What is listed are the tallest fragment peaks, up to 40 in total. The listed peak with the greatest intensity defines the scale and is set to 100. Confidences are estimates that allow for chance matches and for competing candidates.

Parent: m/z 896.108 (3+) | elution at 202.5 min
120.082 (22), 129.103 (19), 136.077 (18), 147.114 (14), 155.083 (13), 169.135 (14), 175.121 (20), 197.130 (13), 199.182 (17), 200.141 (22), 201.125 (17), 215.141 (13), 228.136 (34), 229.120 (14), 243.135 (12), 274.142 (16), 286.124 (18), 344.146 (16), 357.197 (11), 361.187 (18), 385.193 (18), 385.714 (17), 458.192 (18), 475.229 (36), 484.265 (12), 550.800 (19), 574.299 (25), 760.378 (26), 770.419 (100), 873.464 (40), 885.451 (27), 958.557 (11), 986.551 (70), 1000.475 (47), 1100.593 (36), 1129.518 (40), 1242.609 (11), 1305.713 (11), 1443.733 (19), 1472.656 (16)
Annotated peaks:
mz,ion
120.082,imm. F
169.135,internal-PV-CO
175.121,y1
197.130,internal-PV
200.141,internal-IN-CO
201.125,internal-ID-CO
215.141,internal-EL-CO
228.136,internal-IN
229.120,internal-ID
243.135,internal-EL
344.146,internal-IDD
361.187,y3
385.714,y7++
458.192,internal-NIDD
475.229,y4
484.265,b4
550.800,b9++
574.299,y5
760.378,b6
770.419,y7
873.464,b7
885.451,y8
958.557,a8
986.551,b8
1000.475,y9
1100.593,b9
1129.518,y10
1242.609,y11
1443.733,b12
1472.656,y13
Putative peptide: VNNRFELINIDDLEDDPVVNGER as its M+1 isotope
Confidence: highly likely, 90%
PTMs: none | Theoretical neutral mass: 2684.3042 Da | Intensity explained: 84% | Backbone bonds with an ion: 15 of 22 | Organism: Homo sapiens

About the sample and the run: The sample analysed here came from Homo sapiens. Experimental condition: material: cell line; strain: IOSE397. Proteolysis: trypsin. Fragmentation | HCD.